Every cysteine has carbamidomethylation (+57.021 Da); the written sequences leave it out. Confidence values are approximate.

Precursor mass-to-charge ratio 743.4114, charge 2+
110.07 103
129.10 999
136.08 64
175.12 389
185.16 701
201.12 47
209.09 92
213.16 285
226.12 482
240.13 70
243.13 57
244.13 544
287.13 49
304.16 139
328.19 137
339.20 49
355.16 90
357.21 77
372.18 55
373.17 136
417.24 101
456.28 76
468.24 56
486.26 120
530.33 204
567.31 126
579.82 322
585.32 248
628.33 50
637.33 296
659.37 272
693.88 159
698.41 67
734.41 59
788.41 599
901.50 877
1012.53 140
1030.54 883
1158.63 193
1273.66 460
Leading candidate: VLDKEIEELIER
Chance of being right: 99%
Also possible: none
Monoisotopic mass: 1484.8086 Da | Bonds covered: 11 of 11 | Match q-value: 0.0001 | Source protein: Cysteine--tRNA ligase (cysS, A3DH43) | Position in protein: 417-428
Assigned peaks:
110.07 103 ?
129.10 999 ?
136.08 64 ?
175.12 389 y(1)
185.16 701 a(2)
201.12 47 ?
209.09 92 ?
213.16 285 b(2)
226.12 482 ?
240.13 70 ?
243.13 57 int. EI
244.13 544 int. DK
287.13 49 y(2)-17
304.16 139 y(2)
328.19 137 b(3)
339.20 49 ?
355.16 90 int. DKE-18
357.21 77 int. LDK
372.18 55 int. EIE
373.17 136 int. DKE
417.24 101 y(3)
456.28 76 b(4)
468.24 56 ?
486.26 120 int. LDKE
530.33 204 y(4)
567.31 126 b(5)-18
579.82 322 y(9)^2
585.32 248 b(5)
628.33 50 y(10)-18^2
637.33 296 y(10)^2
659.37 272 y(5)
693.88 159 y(11)^2
698.41 67 b(6)
734.41 59 prec-18^2
788.41 599 y(6)
901.50 877 y(7)
1012.53 140 y(8)-18
1030.54 883 y(8)
1158.63 193 y(9)
1273.66 460 y(10)

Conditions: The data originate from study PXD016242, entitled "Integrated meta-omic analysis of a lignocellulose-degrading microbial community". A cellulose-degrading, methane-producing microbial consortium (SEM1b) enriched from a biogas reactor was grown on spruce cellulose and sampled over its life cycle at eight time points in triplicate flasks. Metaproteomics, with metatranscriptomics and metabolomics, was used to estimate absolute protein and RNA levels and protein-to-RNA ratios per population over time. The sample: organism: SEM1b microbial consortium (Ruminiclostridium thermocellum, Coprothermobacter proteolyticus, Methanothermobacter thermautotrophicus and others); material: cells from culture; medium: spruce cellulose medium; time: 18 h. Proteolysis: trypsin. Spectra were acquired by HCD fragmentation; the instrument was Q Exactive.